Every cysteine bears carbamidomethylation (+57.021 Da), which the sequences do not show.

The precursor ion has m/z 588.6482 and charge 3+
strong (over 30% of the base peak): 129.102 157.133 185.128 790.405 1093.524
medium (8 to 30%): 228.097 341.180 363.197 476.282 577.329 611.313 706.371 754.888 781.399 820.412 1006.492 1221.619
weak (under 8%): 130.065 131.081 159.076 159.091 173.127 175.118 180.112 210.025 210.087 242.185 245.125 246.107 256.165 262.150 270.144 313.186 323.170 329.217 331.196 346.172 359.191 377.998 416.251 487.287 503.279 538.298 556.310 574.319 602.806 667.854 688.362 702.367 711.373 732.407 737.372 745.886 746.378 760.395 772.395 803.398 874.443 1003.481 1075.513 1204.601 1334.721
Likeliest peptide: AIASSLKSWNETLTSR
Confidence: confident
Modified residues: none
Formula: C76H126N22O26
Theoretical neutral mass: 1762.9214 Da
Share of listed intensity explained: 83%
Bonds covered: 14 of 15
Protein match: ATP synthase peripheral stalk subunit d, mitochondrial (ATP5PD, O75947)
Protein positions: 26-41
Species: Homo sapiens
Measured neutral mass: 1762.923 Da
Order not fixed by the main ion series: A1-I2
Marked peaks: 131.081: AS-CO internal, 157.133: a2, 159.076: AS internal, 159.091: immonium W, 175.118: y1, 185.128: b2, 228.097: ASS-H2O internal, 242.185: LK internal, 245.125: y2-NH3, 246.107: ASS internal, 256.165: b3, 262.150: y2, 329.217: SLK internal, 346.172: y3-NH3, 359.191: IASS internal, 363.197: y3, 416.251: SSLK internal, 476.282: y4, 577.329: y5, 611.313: y10 2+, 667.854: y11 2+, 688.362: y6-H2O, 702.367: y12-H2O 2+, 706.371: y6, 711.373: y12 2+, 745.886: y13-H2O 2+, 746.378: y13-NH3 2+, 754.888: y13 2+, 781.399: y14-H2O 2+, 790.405: y14 2+, 820.412: y7, 1006.492: y8, 1075.513: y9-H2O, 1093.524: y9, 1204.601: y10-NH3, 1221.619: y10

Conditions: Organisms in this study: Homo sapiens and Mus musculus. Proteolysis was carried out with trypsin. Measurements were performed with Q Exactive as the instrument.